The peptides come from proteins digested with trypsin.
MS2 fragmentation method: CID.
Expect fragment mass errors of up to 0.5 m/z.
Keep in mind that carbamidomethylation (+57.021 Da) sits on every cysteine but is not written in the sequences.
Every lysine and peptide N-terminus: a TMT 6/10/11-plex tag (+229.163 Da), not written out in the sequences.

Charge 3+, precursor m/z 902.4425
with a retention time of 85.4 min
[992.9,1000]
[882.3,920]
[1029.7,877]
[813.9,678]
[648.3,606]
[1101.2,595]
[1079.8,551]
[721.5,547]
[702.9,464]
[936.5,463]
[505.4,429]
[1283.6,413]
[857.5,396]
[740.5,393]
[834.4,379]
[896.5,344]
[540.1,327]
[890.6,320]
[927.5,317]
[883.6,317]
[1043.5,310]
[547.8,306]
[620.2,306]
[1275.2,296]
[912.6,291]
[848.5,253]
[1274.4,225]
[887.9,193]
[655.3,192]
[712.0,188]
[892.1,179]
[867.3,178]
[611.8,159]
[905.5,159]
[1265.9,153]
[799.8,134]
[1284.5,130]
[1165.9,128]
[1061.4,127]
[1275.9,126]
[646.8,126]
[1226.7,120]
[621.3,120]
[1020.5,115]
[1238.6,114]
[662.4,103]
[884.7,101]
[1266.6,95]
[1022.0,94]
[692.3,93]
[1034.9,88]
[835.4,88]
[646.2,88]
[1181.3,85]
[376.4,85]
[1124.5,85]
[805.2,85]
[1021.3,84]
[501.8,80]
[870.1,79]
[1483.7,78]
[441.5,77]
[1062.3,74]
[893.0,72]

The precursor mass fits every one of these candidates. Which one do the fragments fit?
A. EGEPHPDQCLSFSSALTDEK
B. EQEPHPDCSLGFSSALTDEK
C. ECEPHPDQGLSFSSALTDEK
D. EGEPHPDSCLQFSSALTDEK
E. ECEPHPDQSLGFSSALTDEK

E, ECEPHPDQSLGFSSALTDEK.

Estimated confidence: high
Explained peaks: 376.4 y1, 441.5 b5++, 505.4 y2, 547.8 b7++, 611.8 b8++, 620.2 y3 or a3, 648.3 b3, 655.3 b9++, 702.9 b10-H2O++, 712.0 b10++, 721.5 y4, 740.5 b11++, 813.9 b12++, 834.4 y5, 835.4 y5 13C, 848.5 b13-H2O++, 857.5 b13++, 882.3 b5, 892.1 b14-H2O++, 896.5 parent-H2O+++, 905.5 y6, 912.6 y15++, 927.5 b15-H2O++, 936.5 b15++, 992.9 b16++, 1029.7 y17++, 1043.5 b17++, 1079.8 y8, 1101.2 b18++, 1226.7 y9, 1283.6 y10, 1284.5 y10 13C, 1483.7 y12